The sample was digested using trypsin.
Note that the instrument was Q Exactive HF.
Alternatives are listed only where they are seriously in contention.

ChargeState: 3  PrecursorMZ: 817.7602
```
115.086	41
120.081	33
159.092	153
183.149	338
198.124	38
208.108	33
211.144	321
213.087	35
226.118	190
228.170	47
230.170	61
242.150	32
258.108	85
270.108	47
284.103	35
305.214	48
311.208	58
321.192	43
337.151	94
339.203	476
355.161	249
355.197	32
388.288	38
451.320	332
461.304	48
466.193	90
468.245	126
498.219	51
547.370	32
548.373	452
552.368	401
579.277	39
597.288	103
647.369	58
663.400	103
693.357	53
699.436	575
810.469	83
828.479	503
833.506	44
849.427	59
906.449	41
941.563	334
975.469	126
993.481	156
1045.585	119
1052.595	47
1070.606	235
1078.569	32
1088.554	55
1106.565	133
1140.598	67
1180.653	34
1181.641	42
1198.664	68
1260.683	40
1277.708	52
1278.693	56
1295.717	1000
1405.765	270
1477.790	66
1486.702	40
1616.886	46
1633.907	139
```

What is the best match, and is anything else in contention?
- [TMTpro]-GVGESDGSIWNPDGIDPK[TMTpro]	confident

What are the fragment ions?
imm(W) (159.092), int. PDG (270.108), tag ion (305.214), y1 (451.320), b2 (461.304), int. PDGID (498.219), y2 (548.373), b4 (647.369), y3 (663.400), y5 (833.506), b6 (849.427), b7 (906.449), b8-H2O (975.469), b8 (993.481), y7 (1045.585), a9 (1078.569), b9-H2O (1088.554), b9 (1106.565), b12-NH3 (1486.702)

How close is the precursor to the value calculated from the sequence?
Calculation gives m/z 817.7598, hence an error of +0.5 ppm.

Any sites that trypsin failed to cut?
No missed cleavages.

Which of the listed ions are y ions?
y1, y2, y3, y5 and y7.